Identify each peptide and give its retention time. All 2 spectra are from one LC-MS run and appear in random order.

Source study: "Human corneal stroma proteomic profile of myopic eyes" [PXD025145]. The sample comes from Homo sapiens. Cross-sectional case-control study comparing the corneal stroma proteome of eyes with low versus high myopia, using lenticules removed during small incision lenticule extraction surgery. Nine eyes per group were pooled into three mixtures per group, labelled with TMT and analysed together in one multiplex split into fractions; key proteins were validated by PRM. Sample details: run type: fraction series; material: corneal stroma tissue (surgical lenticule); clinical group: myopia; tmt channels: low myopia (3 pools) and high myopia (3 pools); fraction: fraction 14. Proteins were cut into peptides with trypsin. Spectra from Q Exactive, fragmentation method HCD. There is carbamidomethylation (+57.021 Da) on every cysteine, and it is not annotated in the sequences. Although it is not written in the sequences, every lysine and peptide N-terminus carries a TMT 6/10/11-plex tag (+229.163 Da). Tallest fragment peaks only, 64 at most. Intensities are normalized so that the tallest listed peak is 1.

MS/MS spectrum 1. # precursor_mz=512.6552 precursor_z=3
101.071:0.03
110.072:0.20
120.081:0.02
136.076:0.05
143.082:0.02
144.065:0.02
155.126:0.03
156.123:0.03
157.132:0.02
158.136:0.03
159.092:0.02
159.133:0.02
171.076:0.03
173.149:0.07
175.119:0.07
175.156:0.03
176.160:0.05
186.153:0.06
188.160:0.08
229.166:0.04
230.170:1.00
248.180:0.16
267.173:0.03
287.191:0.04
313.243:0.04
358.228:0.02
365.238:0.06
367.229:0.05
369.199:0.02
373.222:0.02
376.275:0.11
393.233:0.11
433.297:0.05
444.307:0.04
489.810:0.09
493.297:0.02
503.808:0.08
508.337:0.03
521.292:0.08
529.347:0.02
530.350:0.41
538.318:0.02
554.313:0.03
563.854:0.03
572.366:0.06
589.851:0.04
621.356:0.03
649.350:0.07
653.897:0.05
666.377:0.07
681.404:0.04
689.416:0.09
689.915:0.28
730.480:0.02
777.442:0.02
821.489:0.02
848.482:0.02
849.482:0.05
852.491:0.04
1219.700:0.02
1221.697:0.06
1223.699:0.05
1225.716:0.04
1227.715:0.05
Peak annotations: {"imm. Q": 101.07, "imm. Y": 136.08, "cleaved tag": 230.17, "a1": 365.24, "y1": 376.28, "b1": 393.23, "y2": 433.30, "y4²⁺": 444.31, "a2": 493.30, "b4²⁺": 503.81, "y5²⁺": 508.34, "b2": 521.29, "y3": 530.35, "y6-NH3²⁺": 563.85, "y6²⁺": 572.37, "a3": 621.36, "b3": 649.35}
Peptide call: YQQKPGK
Confidence: 99%
Next best: none
RT: 17.8 min

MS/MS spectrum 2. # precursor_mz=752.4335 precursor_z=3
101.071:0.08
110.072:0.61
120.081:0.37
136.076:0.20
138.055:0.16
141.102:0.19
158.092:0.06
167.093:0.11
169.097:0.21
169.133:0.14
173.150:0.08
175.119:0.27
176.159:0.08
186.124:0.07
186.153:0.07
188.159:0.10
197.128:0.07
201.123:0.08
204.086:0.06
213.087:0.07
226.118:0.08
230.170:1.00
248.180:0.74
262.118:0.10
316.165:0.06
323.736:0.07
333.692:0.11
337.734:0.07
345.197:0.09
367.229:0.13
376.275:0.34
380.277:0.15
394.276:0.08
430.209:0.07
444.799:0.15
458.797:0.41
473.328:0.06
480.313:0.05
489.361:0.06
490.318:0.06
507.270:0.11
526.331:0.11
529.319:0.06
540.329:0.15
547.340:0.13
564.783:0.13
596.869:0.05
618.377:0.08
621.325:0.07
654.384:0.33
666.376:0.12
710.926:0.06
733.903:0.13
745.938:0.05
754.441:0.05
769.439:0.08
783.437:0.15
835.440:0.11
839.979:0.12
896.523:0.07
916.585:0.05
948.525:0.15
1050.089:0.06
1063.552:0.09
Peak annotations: {"imm. Q": 101.07, "imm. F": 120.08, "imm. Y": 136.08, "y1-NH3": 158.09, "y1": 175.12, "cleaved tag": 230.17, "b2²⁺": 337.73, "b3²⁺": 394.28, "b4²⁺": 458.80, "b5²⁺": 540.33, "b6²⁺": 596.87, "b7²⁺": 654.38, "b8²⁺": 710.93, "b9²⁺": 754.44, "y7": 835.44, "b4": 916.59, "y8": 948.53, "y9": 1063.55}
Peptide call: KSLEYLDLSFNQIAR
Confidence: 99%
Next best: none
RT: 73.5 min